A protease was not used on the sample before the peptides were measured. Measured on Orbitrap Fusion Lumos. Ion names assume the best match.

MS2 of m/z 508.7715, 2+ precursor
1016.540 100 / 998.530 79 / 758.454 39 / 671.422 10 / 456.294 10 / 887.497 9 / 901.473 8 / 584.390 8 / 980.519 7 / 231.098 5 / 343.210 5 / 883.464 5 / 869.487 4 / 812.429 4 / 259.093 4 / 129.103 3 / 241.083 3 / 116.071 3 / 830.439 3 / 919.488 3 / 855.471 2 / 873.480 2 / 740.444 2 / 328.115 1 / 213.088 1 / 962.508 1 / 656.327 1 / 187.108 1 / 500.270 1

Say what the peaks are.
116.071 (y1), 187.108 (y2), 231.098 (a2), 241.083 (b2-H2O), 259.093 (b2), 328.115 (b3-H2O), 343.210 (y3), 456.294 (y4), 584.390 (y5), 656.327 (b6-H2O), 671.422 (y6), 740.444 (y7-H2O), 758.454 (y7), 812.429 (b7-H2O), 830.439 (b7), 869.487 (y8-H2O), 873.480 (a8), 883.464 (b8-H2O), 887.497 (y8), 901.473 (b8), 1016.540 (prec)

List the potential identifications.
{"EESSKIRAP": 0.99}

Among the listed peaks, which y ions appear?
y1, y2, y3, y4, y5, y6, y7 and y8.

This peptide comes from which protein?
Signal recognition particle receptor subunit alpha (SRPRA, P08240), residues 125 to 133.

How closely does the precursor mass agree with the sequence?
The deviation from the calculated m/z of 508.7722 is -1.4 ppm.